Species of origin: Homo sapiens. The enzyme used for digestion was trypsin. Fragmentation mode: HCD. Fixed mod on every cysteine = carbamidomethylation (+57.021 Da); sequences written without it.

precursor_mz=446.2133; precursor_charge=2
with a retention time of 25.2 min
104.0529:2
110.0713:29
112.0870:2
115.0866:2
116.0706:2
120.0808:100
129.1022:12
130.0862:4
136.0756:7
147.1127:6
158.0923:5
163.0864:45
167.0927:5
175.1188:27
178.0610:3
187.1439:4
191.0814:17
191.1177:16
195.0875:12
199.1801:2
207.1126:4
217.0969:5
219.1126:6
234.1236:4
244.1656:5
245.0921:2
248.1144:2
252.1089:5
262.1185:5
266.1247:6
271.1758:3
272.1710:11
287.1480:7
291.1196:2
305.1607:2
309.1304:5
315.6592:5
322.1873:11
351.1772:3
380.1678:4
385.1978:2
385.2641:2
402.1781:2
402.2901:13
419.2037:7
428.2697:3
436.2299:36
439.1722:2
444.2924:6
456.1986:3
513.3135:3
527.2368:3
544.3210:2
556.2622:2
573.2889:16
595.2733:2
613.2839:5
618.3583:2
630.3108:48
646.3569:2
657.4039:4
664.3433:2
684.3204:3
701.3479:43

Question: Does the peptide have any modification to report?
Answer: Yes, it carries carbamylation on the N-terminus.

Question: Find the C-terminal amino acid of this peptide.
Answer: That is arginine (R).

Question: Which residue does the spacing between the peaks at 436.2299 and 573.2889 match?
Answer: gap=137.0590; residue=histidine (H); residue mass=137.0589

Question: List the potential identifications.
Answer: (carb)-FAGHNFR
P(correct): 0.99
Lower-ranked matches: none in contention

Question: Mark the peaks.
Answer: [(175.1188, "y1"), (322.1873, "y2"), (436.2299, "y3"), (573.2889, "y4"), (287.1480, "y4²⁺"), (630.3108, "y5"), (315.6592, "y5²⁺"), (701.3479, "y6"), (351.1772, "y6²⁺"), (191.0814, "b1"), (262.1185, "b2"), (456.1986, "b4"), (158.0923, "y1-NH3"), (305.1607, "y2-NH3"), (419.2037, "y3-NH3"), (556.2622, "y4-NH3"), (613.2839, "y5-NH3"), (684.3204, "y6-NH3"), (163.0864, "a1"), (234.1236, "a2"), (167.0927, "int. GH-CO"), (195.0875, "int. GH"), (252.1089, "int. HN"), (266.1247, "int. AGH"), (309.1304, "int. GHN"), (380.1678, "int. AGHN"), (110.0713, "imm H"), (112.0870, "imm R-NH3"), (120.0808, "imm F")]

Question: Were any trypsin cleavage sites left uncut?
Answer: Missed cleavages: none.

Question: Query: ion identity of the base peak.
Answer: m/z 120.0808 corresponds to imm F, i.e. the immonium ion of phenylalanine.